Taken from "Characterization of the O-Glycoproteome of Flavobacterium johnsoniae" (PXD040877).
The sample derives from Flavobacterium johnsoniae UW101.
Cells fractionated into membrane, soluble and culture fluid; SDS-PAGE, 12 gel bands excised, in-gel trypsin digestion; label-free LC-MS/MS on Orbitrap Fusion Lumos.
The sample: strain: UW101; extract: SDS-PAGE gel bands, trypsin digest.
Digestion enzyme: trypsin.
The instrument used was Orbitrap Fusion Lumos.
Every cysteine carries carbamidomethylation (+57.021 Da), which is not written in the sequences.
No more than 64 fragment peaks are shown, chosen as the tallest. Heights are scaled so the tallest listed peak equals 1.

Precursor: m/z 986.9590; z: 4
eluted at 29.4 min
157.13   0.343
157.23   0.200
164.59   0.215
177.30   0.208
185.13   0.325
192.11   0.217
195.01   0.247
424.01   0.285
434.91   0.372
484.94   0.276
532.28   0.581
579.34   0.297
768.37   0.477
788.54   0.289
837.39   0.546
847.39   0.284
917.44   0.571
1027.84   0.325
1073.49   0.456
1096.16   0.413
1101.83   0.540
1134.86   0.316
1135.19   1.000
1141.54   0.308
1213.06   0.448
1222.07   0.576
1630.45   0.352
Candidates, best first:
- LASDGVVSCGFCHIQANAFTHHGHTVSHGVNDAQGTR | 60%
Annotated peaks: 1135.19 y31(3+) iso1, 532.28 y5, 917.44 y9, 1101.83 y30(3+), 768.37 y15(2+), 1213.06 y23-NH3(2+), 157.13 a2, 185.13 b2, 1134.86 y31(3+), 1141.54 y11